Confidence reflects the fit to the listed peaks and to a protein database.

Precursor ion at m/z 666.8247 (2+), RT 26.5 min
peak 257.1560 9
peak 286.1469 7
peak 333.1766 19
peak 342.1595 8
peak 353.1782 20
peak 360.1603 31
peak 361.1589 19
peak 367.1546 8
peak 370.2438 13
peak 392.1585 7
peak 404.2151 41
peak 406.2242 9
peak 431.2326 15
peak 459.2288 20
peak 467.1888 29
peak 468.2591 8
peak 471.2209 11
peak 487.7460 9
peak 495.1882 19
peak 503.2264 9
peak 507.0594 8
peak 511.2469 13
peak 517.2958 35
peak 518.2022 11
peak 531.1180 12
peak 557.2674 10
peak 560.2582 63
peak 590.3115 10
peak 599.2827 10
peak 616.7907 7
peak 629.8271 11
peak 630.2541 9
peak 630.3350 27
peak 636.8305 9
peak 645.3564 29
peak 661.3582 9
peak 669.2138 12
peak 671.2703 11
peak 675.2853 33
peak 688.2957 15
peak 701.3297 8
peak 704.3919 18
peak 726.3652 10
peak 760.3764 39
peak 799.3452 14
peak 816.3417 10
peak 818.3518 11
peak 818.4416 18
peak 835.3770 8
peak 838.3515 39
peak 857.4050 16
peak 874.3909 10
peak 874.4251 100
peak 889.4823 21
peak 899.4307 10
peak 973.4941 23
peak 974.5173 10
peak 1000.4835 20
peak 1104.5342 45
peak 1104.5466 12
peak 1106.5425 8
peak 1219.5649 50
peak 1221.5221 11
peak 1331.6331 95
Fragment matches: 333.1766 y3 +GKE, 404.2151 y4 +A, 517.2958 y5 +L, 645.3564 y6 +Q, 760.3764 y7 +D, 874.4251 y8 +N, 973.4941 y9 +V, 1104.5342 y10 +M, 1219.5649 y11 +D, 360.1603 b3 +IDM, 459.2288 b4 +V, 688.2957 b6 +ND, 816.3417 b7 +Q, 1000.4835 b9 +LA, 857.4050 y8-NH3, 671.2703 b6-NH3, 431.2326 a4, 370.2438 LAGK internal, 471.2209 NDQL internal
Proposed peptides:
- IDMVNDQLAGKE [99%]
PTMs: none; Chemical formula: C55H93N15O21S; Error: -3.2 ppm; Backbone bonds with an ion: 9 of 11; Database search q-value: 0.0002; Protein's organism: Caulobacter vibrioides; Neutral mass: 1331.635 Da; Termini: one end was not made by the enzyme

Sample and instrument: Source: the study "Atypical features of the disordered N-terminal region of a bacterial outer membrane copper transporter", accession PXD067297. The sample material stems from Caulobacter vibrioides NA1000. Sample details: strain: NA1000; medium: PYE. The proteins were cleaved with trypsin. Spectra from timsTOF Pro.